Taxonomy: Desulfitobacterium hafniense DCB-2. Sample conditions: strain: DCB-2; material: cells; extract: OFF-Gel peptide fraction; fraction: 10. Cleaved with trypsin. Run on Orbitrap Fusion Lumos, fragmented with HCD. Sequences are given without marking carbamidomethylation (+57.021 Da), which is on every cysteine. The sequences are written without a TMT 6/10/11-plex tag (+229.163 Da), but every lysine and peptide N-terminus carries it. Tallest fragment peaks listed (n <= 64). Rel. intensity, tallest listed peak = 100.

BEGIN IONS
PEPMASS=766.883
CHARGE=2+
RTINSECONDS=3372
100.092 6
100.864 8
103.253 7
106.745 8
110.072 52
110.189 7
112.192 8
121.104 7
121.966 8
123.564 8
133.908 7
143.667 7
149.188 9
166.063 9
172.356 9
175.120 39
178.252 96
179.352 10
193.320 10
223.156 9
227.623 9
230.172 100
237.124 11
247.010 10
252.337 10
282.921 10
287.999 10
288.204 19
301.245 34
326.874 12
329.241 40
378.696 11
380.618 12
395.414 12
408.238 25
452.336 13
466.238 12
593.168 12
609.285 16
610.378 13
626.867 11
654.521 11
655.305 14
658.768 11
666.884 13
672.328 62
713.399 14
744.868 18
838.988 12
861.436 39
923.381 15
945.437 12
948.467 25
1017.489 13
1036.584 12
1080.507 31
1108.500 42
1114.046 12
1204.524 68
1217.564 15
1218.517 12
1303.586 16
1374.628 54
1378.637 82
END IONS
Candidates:
1. VTYH[+15.9949]DSCHLR: fair, 70%
Observed mass: 1531.751 Da
Fragment annotation:
m/z 110.072: imm. H
m/z 175.120: y1
m/z 230.172: tag ion
m/z 288.204: y2
m/z 301.245: a1
m/z 329.241: b1
m/z 408.238: y3-NH3
m/z 655.305: y5-NH3
m/z 672.328: y5
m/z 861.436: b5
m/z 923.381: y7-NH3
m/z 948.467: b6
m/z 1080.507: a7
m/z 1108.500: b7
m/z 1204.524: y9